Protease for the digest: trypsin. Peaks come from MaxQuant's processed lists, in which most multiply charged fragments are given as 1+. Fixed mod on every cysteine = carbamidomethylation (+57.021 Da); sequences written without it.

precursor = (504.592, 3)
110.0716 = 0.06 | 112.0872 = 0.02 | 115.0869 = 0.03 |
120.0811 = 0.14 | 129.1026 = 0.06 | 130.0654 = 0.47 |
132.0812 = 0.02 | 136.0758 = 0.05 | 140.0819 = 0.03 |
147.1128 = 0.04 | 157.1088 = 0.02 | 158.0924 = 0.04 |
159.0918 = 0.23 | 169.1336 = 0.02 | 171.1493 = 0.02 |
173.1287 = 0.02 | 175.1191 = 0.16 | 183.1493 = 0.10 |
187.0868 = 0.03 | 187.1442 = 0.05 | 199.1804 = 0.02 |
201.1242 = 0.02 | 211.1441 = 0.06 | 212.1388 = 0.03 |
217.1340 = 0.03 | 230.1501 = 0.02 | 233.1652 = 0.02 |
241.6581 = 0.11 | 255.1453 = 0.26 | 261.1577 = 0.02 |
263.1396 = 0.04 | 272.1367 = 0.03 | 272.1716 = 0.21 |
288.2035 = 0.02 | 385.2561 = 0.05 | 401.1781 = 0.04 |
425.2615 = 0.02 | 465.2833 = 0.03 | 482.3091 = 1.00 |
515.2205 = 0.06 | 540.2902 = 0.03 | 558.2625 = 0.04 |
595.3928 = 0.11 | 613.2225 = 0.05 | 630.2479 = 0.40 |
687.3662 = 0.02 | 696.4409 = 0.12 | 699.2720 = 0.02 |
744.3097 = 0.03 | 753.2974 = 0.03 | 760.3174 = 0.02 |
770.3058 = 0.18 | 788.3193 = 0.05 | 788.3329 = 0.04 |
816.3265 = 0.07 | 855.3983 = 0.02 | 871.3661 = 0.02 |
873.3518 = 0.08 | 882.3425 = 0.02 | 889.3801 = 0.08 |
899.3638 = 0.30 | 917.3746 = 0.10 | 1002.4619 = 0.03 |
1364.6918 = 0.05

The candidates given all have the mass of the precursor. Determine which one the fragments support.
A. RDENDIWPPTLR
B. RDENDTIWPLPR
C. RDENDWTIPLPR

RDENDWTIPLPR, labeled C.

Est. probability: 99%
Peak assignments: y4 482.3091, b5 630.2479, b7-H2O 899.3638, y2-NH3 255.1453, immonium W 159.0918, y2 272.1716, y1 175.1191, y6 696.4409, y4++ 241.6581, y5 595.3928, b7 917.3746, int(IP-CO) 183.1493, a7 889.3801, b6 816.3265, b4 515.2205, int(IP) 211.1441, y3 385.2561, b5-NH3 613.2225, a6 788.3329, b3 401.1781, y1-NH3 158.0924, y4-NH3 465.2833, b2 272.1367, immonium R-NH3 112.0872, y1-H2O 157.1088